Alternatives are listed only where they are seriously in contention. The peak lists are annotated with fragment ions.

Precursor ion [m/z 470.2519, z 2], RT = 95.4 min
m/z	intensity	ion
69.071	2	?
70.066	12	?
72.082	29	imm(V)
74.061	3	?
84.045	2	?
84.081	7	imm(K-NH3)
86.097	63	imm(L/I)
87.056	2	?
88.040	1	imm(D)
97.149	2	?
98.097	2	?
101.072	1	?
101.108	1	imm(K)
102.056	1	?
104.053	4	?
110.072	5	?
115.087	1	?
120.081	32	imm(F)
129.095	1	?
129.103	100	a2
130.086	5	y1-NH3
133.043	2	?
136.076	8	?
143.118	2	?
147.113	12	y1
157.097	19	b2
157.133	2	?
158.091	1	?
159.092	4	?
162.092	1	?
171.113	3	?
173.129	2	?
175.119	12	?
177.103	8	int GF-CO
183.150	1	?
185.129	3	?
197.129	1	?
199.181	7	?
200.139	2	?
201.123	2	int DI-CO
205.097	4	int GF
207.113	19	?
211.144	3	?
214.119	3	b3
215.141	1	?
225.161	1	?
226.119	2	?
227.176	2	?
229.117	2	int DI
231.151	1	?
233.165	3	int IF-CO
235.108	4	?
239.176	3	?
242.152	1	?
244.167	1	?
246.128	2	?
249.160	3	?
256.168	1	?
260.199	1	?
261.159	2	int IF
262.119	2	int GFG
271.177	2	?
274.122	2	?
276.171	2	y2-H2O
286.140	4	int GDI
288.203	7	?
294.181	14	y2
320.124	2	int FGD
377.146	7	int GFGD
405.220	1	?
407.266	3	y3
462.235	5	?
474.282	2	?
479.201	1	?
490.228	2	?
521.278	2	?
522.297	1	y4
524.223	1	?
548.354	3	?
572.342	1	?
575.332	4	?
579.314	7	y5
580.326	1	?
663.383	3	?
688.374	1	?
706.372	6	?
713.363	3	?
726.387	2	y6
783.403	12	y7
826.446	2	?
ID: GVGFGDIFK, very high
Modified residues: none | Calculated mass: 938.4862 Da | Share of listed intensity explained: 65% | Source protein: SH3 domain-containing kinase-binding protein 1 (Sh3kbp1, Q8R550) | Location: 256-264 | Protein's organism: Mus musculus | Neutral mass: 938.489 Da

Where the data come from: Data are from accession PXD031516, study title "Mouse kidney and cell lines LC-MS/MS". This sample is of Mus musculus origin. Digestion enzyme: trypsin. The technique used to fragment the peptides was HCD.